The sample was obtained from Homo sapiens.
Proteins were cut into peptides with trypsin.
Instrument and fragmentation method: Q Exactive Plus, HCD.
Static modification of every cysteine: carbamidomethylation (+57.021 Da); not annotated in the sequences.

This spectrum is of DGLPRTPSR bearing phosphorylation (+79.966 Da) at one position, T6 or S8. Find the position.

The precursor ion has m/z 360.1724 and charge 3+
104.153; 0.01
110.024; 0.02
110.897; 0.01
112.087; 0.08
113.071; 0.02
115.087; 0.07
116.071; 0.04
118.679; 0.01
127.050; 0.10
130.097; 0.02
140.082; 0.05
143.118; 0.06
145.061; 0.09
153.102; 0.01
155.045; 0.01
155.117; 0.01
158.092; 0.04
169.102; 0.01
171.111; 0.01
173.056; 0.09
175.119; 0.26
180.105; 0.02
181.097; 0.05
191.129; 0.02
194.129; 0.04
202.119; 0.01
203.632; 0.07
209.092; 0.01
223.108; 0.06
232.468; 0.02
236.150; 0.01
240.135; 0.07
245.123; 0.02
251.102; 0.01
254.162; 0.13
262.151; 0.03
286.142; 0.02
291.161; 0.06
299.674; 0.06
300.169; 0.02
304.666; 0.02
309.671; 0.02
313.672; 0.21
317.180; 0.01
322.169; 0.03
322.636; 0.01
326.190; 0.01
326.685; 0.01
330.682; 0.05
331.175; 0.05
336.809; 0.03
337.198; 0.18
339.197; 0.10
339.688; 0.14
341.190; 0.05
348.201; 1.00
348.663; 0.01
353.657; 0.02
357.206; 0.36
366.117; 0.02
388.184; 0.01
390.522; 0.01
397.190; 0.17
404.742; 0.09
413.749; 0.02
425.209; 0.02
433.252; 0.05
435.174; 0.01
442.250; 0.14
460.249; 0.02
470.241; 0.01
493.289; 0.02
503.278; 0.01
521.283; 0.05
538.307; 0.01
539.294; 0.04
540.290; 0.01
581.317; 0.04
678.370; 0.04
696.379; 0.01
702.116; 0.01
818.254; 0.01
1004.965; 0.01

y3^2 at 180.105 and y2 at 262.151 can be matched with the modification on T6, but not with it on S8. T6 is the site: DGLPRT[Phospho]PSR.

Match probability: 98%
Peak assignments: imm. R-NH3 112.09, int. GL-CO 143.12, a2 145.06, b2-H2O 155.05, y1-NH3 158.09, int. GL 171.11, b2 173.06, y1 175.12, y3^2 180.11, y2-NH3 245.12, int. PR 254.16, y2 262.15, b3 286.14, y5-H3PO4^2 299.67, y3-H2O 341.19, y6-H3PO4^2 348.20, y5^2 348.66, y6-H2O^2 388.18, y6^2 397.19, y7-H3PO4^2 404.74, y8-H3PO4^2 433.25, int. PRT[Phospho] 435.17, b5-H2O 521.28, b5 539.29